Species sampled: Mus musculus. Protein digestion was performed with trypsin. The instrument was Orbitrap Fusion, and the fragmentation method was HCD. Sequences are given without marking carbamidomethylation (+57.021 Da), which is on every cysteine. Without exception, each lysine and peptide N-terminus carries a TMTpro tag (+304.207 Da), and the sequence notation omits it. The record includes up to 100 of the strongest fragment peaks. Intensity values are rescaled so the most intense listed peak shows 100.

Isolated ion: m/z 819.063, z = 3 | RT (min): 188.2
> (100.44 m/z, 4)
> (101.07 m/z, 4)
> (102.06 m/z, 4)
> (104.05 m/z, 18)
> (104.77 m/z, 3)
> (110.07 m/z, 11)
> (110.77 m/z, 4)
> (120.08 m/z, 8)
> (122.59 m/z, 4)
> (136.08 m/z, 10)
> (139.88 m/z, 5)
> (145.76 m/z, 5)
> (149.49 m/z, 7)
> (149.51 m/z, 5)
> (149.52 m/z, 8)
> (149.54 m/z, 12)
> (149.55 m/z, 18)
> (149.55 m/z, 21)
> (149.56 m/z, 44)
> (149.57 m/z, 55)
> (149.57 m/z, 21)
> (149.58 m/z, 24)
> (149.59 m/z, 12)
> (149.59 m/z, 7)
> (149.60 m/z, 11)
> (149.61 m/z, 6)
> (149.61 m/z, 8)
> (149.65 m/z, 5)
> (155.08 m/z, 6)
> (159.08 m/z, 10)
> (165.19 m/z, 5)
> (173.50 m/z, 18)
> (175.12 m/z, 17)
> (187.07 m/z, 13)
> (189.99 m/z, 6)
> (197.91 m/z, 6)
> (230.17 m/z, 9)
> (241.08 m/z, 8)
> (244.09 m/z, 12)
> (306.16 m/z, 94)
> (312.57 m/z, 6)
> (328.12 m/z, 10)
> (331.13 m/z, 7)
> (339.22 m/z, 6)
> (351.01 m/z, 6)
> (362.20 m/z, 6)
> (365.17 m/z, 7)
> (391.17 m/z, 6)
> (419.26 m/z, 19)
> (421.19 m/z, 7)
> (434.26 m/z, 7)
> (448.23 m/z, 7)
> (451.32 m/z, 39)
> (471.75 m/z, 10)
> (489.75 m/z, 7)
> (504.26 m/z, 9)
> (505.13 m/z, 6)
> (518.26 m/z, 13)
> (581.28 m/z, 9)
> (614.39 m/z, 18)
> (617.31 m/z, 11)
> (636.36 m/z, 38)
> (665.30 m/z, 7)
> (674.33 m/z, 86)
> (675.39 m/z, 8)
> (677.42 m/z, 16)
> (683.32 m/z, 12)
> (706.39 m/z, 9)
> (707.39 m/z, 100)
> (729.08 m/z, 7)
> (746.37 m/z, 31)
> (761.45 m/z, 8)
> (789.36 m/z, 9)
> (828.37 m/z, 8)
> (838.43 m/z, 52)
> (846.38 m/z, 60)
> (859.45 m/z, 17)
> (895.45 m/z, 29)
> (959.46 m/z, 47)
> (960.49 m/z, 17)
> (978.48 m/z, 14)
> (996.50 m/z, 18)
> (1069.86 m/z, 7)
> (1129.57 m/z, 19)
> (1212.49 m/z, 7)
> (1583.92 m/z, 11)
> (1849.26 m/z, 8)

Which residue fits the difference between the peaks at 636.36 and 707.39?
With a residue mass of 71.04, alanine (A) matches the gap of 71.03.

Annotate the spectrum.
- 707.39: b4
- 306.16: y2
- 674.33: y6
- 846.38: y8
- 838.43: b5
- 959.46: y9
- 636.36: b3
- 895.45: b6
- 1129.57: y11
- 104.05: M immonium
- 996.50: b7
- 175.12: y1
- 187.07: internal-GE
- 244.09: internal-GEG
- 617.31: y5
- 159.08: internal-GT
- 789.36: y7
- 828.37: y8-H2O
- 331.13: internal-GSGE
- 421.19: y3
- 155.08: internal-GP
- 102.06: E immonium

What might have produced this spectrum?
1) TTEAMGTGSGEGLLGDGPVDMR (prob. 0.99)

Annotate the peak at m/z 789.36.
The peak at m/z 789.36 is y7: the last 7 residues (DGPVDMR), charge 1+.

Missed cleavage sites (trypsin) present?
No missed cleavages.

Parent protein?
Transcriptional repressor p66 alpha (Gatad2a, Q8CHY6), residues 61 to 82.